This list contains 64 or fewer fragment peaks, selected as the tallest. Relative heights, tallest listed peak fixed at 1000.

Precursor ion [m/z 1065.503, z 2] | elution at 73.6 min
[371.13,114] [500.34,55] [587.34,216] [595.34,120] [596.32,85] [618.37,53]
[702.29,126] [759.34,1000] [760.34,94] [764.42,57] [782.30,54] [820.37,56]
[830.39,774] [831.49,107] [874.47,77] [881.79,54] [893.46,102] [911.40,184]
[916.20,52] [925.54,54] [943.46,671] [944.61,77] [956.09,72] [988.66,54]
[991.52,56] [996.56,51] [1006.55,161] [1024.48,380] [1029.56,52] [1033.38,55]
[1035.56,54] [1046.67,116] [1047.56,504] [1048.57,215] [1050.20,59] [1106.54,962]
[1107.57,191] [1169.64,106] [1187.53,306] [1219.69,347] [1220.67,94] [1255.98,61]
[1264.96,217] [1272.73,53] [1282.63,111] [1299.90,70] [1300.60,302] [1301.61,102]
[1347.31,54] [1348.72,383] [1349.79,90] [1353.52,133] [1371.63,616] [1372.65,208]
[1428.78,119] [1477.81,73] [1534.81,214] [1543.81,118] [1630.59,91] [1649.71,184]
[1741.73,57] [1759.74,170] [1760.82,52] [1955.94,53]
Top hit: GFYLDGEEIYLAGDSEPVR (very strong, 99%)
Mods: none | Calculated monoisotopic mass: 2128.9953 Da | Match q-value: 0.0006 | From protein: UDP-N-acetylmuramoylalanine--D-glutamate ligase (murD, A0A1M5TUS8) | Organism: Butyrivibrio fibrisolvens | Order taken from the database: G1-Y3, P17-V18
Assignments: y3 371.13; y4 500.34; y5 587.34; b5 596.32; y6 702.29; y7 759.34; y7 iso1 760.34; b7-H2O 764.42; b7 782.30; y8 830.39; y8 iso1 831.49; y16²⁺ 881.79; b8-H2O 893.46; b8 911.40; y9-H2O 925.54; y9 943.46; y9 iso1 944.61; a9 996.56; b9-H2O 1006.55; b9 1024.48; y10 1106.54; y10 iso1 1107.57; b10-H2O 1169.64; b10 1187.53; y11 1219.69; y11 iso1 1220.67; a11 1272.73; b11-H2O 1282.63; b11 1300.60; b11 iso1 1301.61; y12 1348.72; y12 iso1 1349.79; b12-H2O 1353.52; b12 1371.63; b12 iso1 1372.65; b13 1428.78; y13 1477.81; y14 1534.81; b14 1543.81; b15 1630.59; y15 1649.71; b16-H2O 1741.73; b16 1759.74; b16 iso1 1760.82; b18 1955.94

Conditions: The sample: medium: YCFA medium. Peptides were generated by digestion with trypsin. Fragmented by CID. Fragment m/z values are accurate only to about 0.5.